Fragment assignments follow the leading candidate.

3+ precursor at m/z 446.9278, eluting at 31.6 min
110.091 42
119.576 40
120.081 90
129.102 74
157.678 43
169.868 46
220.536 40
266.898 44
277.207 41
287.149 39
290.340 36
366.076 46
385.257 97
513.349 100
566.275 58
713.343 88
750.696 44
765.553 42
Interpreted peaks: 385.257 (y3+ +LPR), 513.349 (y4+ +K), 566.275 (b4+), 713.343 (b5+ +F), 287.149 (b2-NH3+), 120.081 (imm. F)
ID: FRDFFLKLPR [0.90]
Chemical formula: C66H99N17O13 | Calculated monoisotopic mass: 1337.7608 Da | Precursor error: +0.6 ppm | Explained intensity: 47% | Bonds covered: 4 of 9 | Protein: YicC family protein (CPZ25_006725, A0A4P9C8D9) | Position in protein: 30-39 | Species: Eubacterium maltosivorans | Neutral mass: 1337.762 Da | Residues the ladder does not order: F1-F4, L8-R10

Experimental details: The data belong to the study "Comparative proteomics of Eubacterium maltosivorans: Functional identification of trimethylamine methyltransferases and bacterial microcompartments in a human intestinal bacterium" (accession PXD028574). Species sampled: Eubacterium maltosivorans. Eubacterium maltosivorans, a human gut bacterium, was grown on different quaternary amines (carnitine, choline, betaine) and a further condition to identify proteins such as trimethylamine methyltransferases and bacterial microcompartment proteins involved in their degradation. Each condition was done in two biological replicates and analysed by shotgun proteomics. Conditions of this sample: material: cells; medium: basal medium with 2.5 g/L peptone and 2.5 g/L yeast extract; treatment: carnitine; dose: 20 mM; time: late exponential phase. Digestion enzyme: trypsin. The instrument was Orbitrap Exploris 480, and the fragmentation method was HCD.